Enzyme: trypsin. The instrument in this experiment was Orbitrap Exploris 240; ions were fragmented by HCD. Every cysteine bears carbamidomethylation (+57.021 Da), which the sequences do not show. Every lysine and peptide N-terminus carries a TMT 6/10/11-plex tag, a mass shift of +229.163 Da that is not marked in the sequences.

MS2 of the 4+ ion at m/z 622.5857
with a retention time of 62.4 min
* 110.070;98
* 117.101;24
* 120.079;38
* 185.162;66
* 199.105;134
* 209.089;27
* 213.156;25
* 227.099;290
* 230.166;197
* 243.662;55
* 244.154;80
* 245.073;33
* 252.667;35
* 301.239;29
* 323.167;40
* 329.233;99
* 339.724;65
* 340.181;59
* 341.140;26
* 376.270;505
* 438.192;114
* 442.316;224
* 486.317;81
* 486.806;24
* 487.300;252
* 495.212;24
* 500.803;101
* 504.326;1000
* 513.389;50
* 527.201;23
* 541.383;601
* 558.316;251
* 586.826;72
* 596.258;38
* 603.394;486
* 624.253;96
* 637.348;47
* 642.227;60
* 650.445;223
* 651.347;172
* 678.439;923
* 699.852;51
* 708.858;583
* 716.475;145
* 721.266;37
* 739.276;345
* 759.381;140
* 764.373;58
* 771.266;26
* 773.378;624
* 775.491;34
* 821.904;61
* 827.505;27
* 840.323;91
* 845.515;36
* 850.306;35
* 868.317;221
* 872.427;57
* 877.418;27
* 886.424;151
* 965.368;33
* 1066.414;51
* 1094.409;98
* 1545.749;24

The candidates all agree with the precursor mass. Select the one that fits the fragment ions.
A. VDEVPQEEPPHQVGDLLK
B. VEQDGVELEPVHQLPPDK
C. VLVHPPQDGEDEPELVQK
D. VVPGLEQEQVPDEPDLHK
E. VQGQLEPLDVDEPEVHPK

It's C: VLVHPPQDGEDEPELVQK.

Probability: 99%
Assignments: y2 504.326, b4 678.439, b12 2+ 773.378, b3 541.383, b11 2+ 708.858, y1 376.270, y3 603.394, internal EP 227.099, y2-NH3 487.300, b8 2+ 558.316, b2 442.316, a4 650.445, whole tag 230.166, b10 2+ 651.347, b14 2+ 886.424, y4 716.475, internal EP-CO 199.105, internal PPQD 438.192, b7 2+ 500.803, b1 329.233, imm. H 110.070, internal PPQDGE 624.253, y2-H2O 486.317, y2-NH3 2+ 244.154, b9 2+ 586.826, internal LV-CO 185.162, b4 2+ 339.724, b13 2+ 821.904, internal PQDGED 642.227, internal PEL 340.181, b12-H2O 2+ 764.373, b11-H2O 2+ 699.852, a3 513.389, internal PPQ 323.167, y5 845.515, y2 2+ 252.667, b5 775.491, internal ED 245.073, a1 301.239, internal EP-H2O 209.089, y5-H2O 827.505, b14-H2O 2+ 877.418, internal PQD 341.140, internal LV 213.156, internal PPQDG 495.212, b12 1545.749, internal PQDGE 527.201